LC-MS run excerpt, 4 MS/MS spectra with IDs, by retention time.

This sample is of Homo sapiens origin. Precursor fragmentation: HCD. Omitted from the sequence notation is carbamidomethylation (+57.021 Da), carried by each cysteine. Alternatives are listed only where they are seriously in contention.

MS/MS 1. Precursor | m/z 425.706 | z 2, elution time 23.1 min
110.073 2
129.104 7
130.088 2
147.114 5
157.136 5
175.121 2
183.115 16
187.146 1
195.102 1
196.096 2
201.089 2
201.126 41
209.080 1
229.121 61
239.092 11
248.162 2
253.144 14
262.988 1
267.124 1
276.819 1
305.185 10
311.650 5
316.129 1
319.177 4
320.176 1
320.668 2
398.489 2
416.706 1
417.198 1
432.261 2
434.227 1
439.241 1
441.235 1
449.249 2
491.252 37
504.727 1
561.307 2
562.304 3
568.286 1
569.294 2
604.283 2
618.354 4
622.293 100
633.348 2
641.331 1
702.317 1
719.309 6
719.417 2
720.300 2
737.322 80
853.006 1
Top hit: LDMGEGTK [0.99]
Bond coverage: 7 of 7; Measured neutral mass: 849.397 Da; Residues the ladder does not order: none
Matched peaks: y6+ at 622.29; y7+ at 737.32; b2+ at 229.12; a2+ at 201.13; y5+ at 491.25; y3+ at 305.19; y1-H2O+ at 129.10; y7-H2O+ at 719.31; y6++ at 311.65; y1+ at 147.11; y6-H2O+ at 604.28; y1-NH3+ at 130.09; y7-NH3+ at 720.30; y2+ at 248.16; y4+ at 434.23; y4-NH3+ at 417.20

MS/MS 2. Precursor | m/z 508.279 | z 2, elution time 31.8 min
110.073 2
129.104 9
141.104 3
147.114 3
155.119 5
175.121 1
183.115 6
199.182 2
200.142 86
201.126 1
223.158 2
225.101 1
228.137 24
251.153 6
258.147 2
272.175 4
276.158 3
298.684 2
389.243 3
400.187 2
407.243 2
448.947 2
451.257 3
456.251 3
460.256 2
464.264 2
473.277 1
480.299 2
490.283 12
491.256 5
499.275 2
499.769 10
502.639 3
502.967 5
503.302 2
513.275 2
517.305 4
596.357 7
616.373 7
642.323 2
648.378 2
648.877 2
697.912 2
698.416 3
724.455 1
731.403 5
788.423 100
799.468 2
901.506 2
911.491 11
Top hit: NIGDVQLEK [0.99]
Bond coverage: 8 of 8; Measured neutral mass: 1014.543 Da; Residues the ladder does not order: none
Matched peaks: y7+ at 788.42; a2+ at 200.14; b2+ at 228.14; precursor-NH3++ at 499.77; y1-H2O+ at 129.10; y5+ at 616.37; y6+ at 731.40; y4+ at 517.31; y8++ at 451.26; internal DVQL at 456.25; y1+ at 147.11; y3+ at 389.24; y2+ at 276.16; b4+ at 400.19; precursor-H2O++ at 499.28; y2-H2O+ at 258.15; y8+ at 901.51

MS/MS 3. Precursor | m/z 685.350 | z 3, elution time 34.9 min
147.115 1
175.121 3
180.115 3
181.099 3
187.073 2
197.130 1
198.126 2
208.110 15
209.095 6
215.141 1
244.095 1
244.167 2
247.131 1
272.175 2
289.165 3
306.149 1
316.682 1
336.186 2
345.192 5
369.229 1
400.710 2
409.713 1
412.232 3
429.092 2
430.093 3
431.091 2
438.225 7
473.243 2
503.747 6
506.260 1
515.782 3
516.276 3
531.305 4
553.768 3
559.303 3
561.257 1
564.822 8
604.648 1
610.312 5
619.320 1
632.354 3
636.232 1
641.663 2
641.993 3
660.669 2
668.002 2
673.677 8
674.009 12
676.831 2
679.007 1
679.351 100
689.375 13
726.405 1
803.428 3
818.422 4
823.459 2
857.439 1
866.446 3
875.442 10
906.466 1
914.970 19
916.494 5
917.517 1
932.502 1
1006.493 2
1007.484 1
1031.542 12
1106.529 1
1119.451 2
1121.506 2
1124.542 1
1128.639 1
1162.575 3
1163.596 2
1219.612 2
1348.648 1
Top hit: QPPPRPFLDMGEGTKN(deam)RI [0.90]
Bond coverage: 7 of 17; Measured neutral mass: 2053.028 Da; Residues the ladder does not order: Q1-P2, P3-L8, T14-I18
Matched peaks: y16++ at 914.97; y6+ at 689.38; y8+ at 875.44; y8++ at 438.23; y9++ at 503.75; b8-NH3+ at 916.49; y6++ at 345.19; y7+ at 818.42; y5+ at 632.35; y9+ at 1006.49; y7-H2O++ at 400.71; y10+ at 1121.51; y6-H2O++ at 336.19; y10++ at 561.26; y5++ at 316.68; y7++ at 409.71; y8-H2O+ at 857.44

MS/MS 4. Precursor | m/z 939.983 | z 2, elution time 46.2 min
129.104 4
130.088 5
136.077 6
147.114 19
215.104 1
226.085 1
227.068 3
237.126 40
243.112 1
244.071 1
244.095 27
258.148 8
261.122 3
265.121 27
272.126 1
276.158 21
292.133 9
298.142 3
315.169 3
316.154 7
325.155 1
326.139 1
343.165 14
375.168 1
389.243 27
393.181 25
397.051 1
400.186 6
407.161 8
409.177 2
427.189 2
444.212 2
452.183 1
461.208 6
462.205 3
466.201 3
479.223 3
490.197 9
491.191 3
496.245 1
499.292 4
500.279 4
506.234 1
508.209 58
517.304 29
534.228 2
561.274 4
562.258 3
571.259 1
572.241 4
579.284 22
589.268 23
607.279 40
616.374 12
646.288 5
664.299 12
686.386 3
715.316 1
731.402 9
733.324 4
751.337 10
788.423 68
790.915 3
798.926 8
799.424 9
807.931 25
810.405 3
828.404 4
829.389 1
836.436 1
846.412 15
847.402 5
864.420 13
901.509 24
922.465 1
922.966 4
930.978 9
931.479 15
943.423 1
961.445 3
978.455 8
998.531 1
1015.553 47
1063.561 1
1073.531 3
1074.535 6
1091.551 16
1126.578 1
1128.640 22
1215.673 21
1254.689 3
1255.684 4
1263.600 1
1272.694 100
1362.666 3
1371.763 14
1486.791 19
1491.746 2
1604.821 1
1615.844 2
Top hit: TYQDVGSLNIGDVQLEK [0.99]
Bond coverage: 15 of 16; Measured neutral mass: 1877.951 Da; Residues the ladder does not order: T1-Y2
Matched peaks: y12+ at 1272.69; y7+ at 788.42; b4+ at 508.21; y9+ at 1015.55; a2+ at 237.13; b5+ at 607.28; y4+ at 517.30; b2+ at 265.12; y3+ at 389.24; internal QD at 244.10; y15++ at 807.93; b3+ at 393.18; y8+ at 901.51; b5-H2O+ at 589.27; y10+ at 1128.64; a5+ at 579.28; y2+ at 276.16; y11+ at 1215.67; y14+ at 1486.79; y1+ at 147.11; b10+ at 1091.55; precursor-NH3++ at 931.48; b8-H2O+ at 846.41; y13+ at 1371.76; internal QDV at 343.17; b8+ at 864.42; y5+ at 616.37; b6+ at 664.30; b7+ at 751.34; internal YQ at 292.13; precursor-H2O++ at 930.98; b4-H2O+ at 490.20; y6+ at 731.40; y15-H2O++ iso1 at 799.42; internal YQD at 407.16; y15-H2O++ at 798.93; y2-H2O+ at 258.15; b9+ at 978.46; Y immonium at 136.08; internal QDVG at 400.19; b6-H2O+ at 646.29; y1-NH3+ at 130.09; b7-H2O+ at 733.32; y12-H2O+ iso1 at 1255.68; y1-H2O+ at 129.10; y4-NH3+ at 500.28; y4-H2O+ at 499.29; b10-H2O+ at 1073.53; internal SLN at 315.17; b9-NH3+ at 961.45; y12-H2O+ at 1254.69; b13+ at 1362.67; y13++ at 686.39; y9-NH3+ at 998.53; internal YQDV at 506.23; b3-H2O+ at 375.17; internal DV at 215.10; internal DVG at 272.13; b12+ at 1263.60